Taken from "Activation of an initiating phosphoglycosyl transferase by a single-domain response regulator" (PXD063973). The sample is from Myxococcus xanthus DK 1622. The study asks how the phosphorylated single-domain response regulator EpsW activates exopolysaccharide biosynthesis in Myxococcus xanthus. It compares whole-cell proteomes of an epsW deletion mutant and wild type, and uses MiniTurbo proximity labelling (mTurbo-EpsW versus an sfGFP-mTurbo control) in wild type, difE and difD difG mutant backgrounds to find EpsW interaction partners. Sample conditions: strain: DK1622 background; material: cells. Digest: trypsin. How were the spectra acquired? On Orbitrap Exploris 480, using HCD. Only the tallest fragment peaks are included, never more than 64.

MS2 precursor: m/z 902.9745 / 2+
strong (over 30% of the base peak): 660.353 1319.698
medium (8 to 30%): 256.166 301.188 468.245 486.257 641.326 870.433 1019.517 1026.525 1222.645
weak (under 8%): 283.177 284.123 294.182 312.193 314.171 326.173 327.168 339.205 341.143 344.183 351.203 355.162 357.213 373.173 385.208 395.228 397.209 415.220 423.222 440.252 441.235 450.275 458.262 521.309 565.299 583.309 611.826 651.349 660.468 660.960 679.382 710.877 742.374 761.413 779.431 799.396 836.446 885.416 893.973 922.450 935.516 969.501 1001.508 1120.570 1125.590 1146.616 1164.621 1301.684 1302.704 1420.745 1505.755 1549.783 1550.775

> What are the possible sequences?
AALETPPVGVAGTPGGEPGK
Confidence: 0.99
Alternatives: none in contention

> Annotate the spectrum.
301.188 -> y3, 641.326 -> y7, 742.374 -> y8, 799.396 -> y9, 870.433 -> y10, 969.501 -> y11, 1026.525 -> y12, 1125.590 -> y13, 1222.645 -> y14, 611.826 -> y14(2+), 1319.698 -> y15, 660.353 -> y15(2+), 1420.745 -> y16, 710.877 -> y16(2+), 1549.783 -> y17, 256.166 -> b3, 385.208 -> b4, 486.257 -> b5, 583.309 -> b6, 779.431 -> b8, 836.446 -> b9, 935.516 -> b10, 1164.621 -> b13, 283.177 -> y3-18, 1301.684 -> y15-18, 651.349 -> y15-18(2+), 468.245 -> b5-18, 565.299 -> b6-18, 761.413 -> b8-18, 1146.616 -> b13-18, 357.213 -> a4, 458.262 -> a5, 893.973 -> parent-18(2+), 284.123 -> int(GEP), 294.182 -> int(PPV), 314.171 -> int(ALE), 326.173 -> int(LET-18), 327.168 -> int(AGTP), 341.143 -> int(PGGE), 344.183 -> int(LET), 351.203 -> int(PPVG), 395.228 -> int(TPPV), 415.220 -> int(ALET), 441.235 -> int(LETP), 450.275 -> int(PPVGV), 521.309 -> int(PPVGVA), 1550.775 -> y17+i